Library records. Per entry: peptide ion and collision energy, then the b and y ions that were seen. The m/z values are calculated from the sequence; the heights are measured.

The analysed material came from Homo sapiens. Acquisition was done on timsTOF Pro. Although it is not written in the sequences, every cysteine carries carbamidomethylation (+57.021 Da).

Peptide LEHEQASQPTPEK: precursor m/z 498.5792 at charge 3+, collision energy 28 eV
373.2082 57 y_3+
380.1928 47 b_3+
393.7032 5 y_7++
474.2558 59 y_4+
509.2354 64 b_4+
571.3086 100 y_5+
637.2940 48 b_5+
699.3672 38 y_6+
708.3311 56 b_6+
786.3992 29 y_7+
795.3632 38 b_7+
923.4218 27 b_8+

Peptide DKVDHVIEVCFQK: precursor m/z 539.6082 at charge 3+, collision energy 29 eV
422.2398 58 y_3+
458.2245 50 b_4+
462.2364 79 y_7++
468.7429 92 b_8++
518.2771 92 b_9++
580.3000 85 y_9++
582.2704 62 y_4+
595.2834 59 b_5+
598.2924 36 b_10++
681.3389 61 y_5+
687.3477 100 y_11++
694.3519 33 b_6+
807.4359 71 b_7+
810.3815 74 y_6+
923.4655 61 y_7+
936.4785 44 b_8+
1022.5339 85 y_8+
1035.5470 35 b_9+
1274.6198 49 y_10+

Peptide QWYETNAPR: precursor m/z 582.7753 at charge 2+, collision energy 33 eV
272.1717 36 y_2+
315.1452 12 b_2+
343.2088 7 y_3+
457.2518 24 y_4+
478.2085 15 b_3+
558.2994 53 y_5+
607.2511 26 b_4+
687.3420 49 y_6+
822.3417 14 b_6+
850.4053 100 y_7+
990.4316 12 b_8+
1036.4846 32 y_8+

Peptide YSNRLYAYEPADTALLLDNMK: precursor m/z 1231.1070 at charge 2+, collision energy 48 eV
392.1962 67 y_3+
507.2231 58 y_4+
733.3913 71 y_6+
797.3940 77 b_6+
868.4312 76 b_7+
1018.5601 71 y_9+
1301.6770 100 y_12+
1430.7196 78 y_13+
1664.8199 71 y_15+

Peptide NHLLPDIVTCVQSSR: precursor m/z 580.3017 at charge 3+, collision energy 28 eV
252.1091 46 b_2+
349.1830 39 y_3+
365.1932 100 b_3+
477.2416 31 y_4+
478.2773 40 b_4+
576.3100 30 y_5+
631.3139 6 y_11++
690.3569 40 b_6+
736.3406 43 y_6+
803.4410 41 b_7+
837.3883 35 y_7+
902.5094 37 b_8+
936.4567 19 y_8+
1163.5878 37 b_10+

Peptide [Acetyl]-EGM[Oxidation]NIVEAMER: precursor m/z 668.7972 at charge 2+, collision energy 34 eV
435.2020 69 y_3+
506.2391 54 y_4+
635.2817 69 y_5+
734.3502 100 y_6+
847.4342 12 y_7+
961.4771 30 y_8+

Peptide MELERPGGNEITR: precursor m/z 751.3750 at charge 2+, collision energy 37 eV
503.2170 50 b_4+
632.3362 59 y_5+
659.3181 45 b_5+
689.3577 43 y_6+
746.3792 53 y_7+
843.4319 100 y_8+
1113.4994 68 b_10+
1327.6311 32 b_12+

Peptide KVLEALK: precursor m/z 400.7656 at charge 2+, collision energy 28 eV
260.1969 51 y_2+
331.2340 45 y_3+
341.2547 66 b_3+
460.2766 50 y_4+
541.3344 47 b_5+
573.3607 100 y_5+
672.4291 14 y_6+

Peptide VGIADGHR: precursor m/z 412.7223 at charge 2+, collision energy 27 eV
369.1993 46 y_3+
484.2263 46 y_4+
555.2634 63 y_5+
650.3256 16 b_7+
668.3475 27 y_6+
725.3689 100 y_7+

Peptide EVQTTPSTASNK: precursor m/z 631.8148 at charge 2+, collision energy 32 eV
357.1768 66 b_3+
458.2245 39 b_4+
520.2725 30 y_5+
607.3046 63 y_6+
704.3574 70 y_7+
805.4050 100 y_8+
906.4527 24 y_9+
1002.4738 10 b_10+

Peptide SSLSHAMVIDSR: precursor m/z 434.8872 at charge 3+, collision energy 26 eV
262.1510 44 y_2+
377.1779 21 y_3+
490.2620 100 y_4+
564.7952 39 y_10++
583.2834 28 b_6+
589.3304 35 y_5+
714.3239 45 b_7+
720.3709 35 y_6+
791.4080 22 y_7+
928.4669 41 y_8+

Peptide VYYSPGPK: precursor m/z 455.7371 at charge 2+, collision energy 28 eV
244.1656 15 y_2+
301.1870 33 y_3+
398.2398 100 y_4+
485.2718 56 y_5+
648.3351 33 y_6+
811.3985 62 y_7+

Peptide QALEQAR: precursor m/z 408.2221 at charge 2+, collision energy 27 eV
313.1870 91 b_3+
374.2146 27 y_3+
503.2572 84 y_4+
616.3413 100 y_5+
641.3253 85 b_6+
687.3784 65 y_6+